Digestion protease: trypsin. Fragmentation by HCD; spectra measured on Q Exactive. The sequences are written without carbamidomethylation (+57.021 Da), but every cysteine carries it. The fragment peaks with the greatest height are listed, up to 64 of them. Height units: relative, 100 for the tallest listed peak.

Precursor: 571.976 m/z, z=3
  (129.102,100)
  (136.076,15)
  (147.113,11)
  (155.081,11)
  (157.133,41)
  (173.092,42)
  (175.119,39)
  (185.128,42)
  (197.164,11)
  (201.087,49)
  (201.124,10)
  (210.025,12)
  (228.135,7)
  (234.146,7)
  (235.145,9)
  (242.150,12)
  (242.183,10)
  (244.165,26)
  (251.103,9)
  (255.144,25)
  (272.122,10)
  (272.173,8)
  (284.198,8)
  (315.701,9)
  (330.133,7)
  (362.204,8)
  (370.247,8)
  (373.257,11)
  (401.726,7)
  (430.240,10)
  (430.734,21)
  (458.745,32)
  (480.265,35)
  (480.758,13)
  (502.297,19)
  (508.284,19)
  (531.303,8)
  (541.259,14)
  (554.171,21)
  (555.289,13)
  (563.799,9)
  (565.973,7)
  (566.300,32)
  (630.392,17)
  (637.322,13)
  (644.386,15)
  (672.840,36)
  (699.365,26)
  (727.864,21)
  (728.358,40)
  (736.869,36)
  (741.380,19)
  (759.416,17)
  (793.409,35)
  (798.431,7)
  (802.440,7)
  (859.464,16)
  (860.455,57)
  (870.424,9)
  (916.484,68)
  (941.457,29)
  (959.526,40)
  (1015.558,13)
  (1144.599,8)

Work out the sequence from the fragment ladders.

The precursor's neutral mass is 1712.906 Da, given m/z 571.976 and charge 3+.

y series, reading in from the C-terminus, initial value water plus a proton (19.018):
y1 175.119: +156.101 = R
y3 373.257: +198.138 = possibly V + V
y4 502.297: +129.040 = E
y5 630.392: +128.095 = K
y7 802.440: +172.048 = a gap that could be D + G
y8 859.464: +57.024 = G
y9 916.484: +57.020 = G
y10 1015.558: +99.074 = V
y11 1144.599: +129.041 = E
Taking the last y ion from MH+ leaves 569.31 = a stretch of undetermined residues

b ions in order from the N-terminus, measured from a proton (1.007):
b2 242.183: +241.176 = a gap that could be K + L/I
b3 370.247: +128.064 = Q
b 699.365: +329.118 = a stretch of undetermined residues
b 798.431: +99.066 = V

The complement of y 1144.599 lies 200.07 from b 370.247: a gap that could be A + E

Sequence with mass gaps: {241.176}Q{200.07}EVGG{172.048}KE{198.138}R.

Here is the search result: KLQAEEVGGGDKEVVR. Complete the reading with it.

KL accounts for the 241.176 gap (calc. 241.179).
AE accounts for the 200.07 gap (calc. 200.080).
GD accounts for the 172.048 gap (calc. 172.048).
VV accounts for the 198.138 gap (calc. 198.137).
Total: 1712.906 Da calculated, 1712.906 Da from the precursor.

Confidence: 0.99
Peak identities:
internal AE-CO: 173.092
y1: 175.119
internal AE: 201.087
internal LQ: 242.150
b2: 242.183
y5^2: 315.701
b3: 370.247
y3: 373.257
y7^2: 401.726
y8^2: 430.240
y9^2: 458.745
y4: 502.297
y10^2: 508.284
y11-H2O^2: 563.799
parent-H2O^3: 565.973
parent-NH3^3: 566.300
y5: 630.392
y12^2: 637.322
y13^2: 672.840
b6: 699.365
y14-H2O^2: 727.864
y14-NH3^2: 728.358
y14^2: 736.869
y15^2: 793.409
b7: 798.431
y7: 802.440
y8: 859.464
y9: 916.484
y10: 1015.558
y11: 1144.599